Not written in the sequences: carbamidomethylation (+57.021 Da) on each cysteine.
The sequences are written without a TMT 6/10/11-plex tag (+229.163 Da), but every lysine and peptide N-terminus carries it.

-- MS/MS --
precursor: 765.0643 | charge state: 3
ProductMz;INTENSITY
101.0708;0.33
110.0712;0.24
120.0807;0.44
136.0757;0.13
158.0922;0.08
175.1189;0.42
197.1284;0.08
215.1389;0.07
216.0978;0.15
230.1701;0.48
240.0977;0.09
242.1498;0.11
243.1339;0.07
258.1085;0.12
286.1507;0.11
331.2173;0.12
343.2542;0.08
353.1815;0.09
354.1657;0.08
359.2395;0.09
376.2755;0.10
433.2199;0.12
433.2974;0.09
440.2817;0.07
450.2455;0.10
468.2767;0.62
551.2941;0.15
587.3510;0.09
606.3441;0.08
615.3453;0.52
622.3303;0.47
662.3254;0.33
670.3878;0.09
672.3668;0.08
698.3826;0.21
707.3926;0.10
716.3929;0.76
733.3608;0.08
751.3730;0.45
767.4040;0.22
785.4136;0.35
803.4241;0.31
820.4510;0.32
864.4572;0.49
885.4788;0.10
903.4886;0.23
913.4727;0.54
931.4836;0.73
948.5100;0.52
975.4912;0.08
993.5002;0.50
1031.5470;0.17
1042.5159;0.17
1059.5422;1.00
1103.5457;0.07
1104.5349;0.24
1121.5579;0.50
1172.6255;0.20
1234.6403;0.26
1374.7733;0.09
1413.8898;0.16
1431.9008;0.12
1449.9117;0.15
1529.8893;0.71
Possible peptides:
1. THFTSQQLQELEATFQR, 0.99
Modified residues: only the fixed ones; Elemental formula: C98[13C]4H158N27[15N]O32; Calculated monoisotopic mass: 2292.1701 Da; Cleavages seen: 15 of 16; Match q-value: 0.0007
Assigned peaks: immonium Q 101.0708, immonium H 110.0712, immonium F 120.0807, y1-NH3 158.0922, y1 175.1189, internal EL-CO 215.1389, internal SQ 216.0978, whole tag 230.1701, internal QE-H2O 240.0977, internal QL 242.1498, internal EL 243.1339, internal QE 258.1085, y2-NH3 286.1507, b1 331.2173, y3-NH3 433.2199, a2 440.2817, y3 450.2455, b2 468.2767, y4 551.2941, a3 587.3510, b3 615.3453, y5 622.3303, b4-H2O 698.3826, b4 716.3929, y6-H2O 733.3608, y6 751.3730, b5-H2O 785.4136, b5 803.4241, y7 864.4572, a6 903.4886, b6 931.4836, y8-H2O 975.4912, y8 993.5002, a7 1031.5470, b7-NH3 1042.5159, b7 1059.5422, y9-H2O 1103.5457, y9-NH3 1104.5349, y9 1121.5579, b8 1172.6255, y10 1234.6403

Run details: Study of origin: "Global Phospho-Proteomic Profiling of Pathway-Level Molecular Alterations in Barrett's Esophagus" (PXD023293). The biological source of the sample is Homo sapiens. The sample: material: esophageal biopsy; multiplexed: Barrett's esophagus, paired adjacent normal and non-Barrett's control biopsies. The digesting enzyme was trypsin. These spectra were measured on Q Exactive HF-X. Processing: isotope clusters collapsed and converted to charge 1; other peaks left as measured.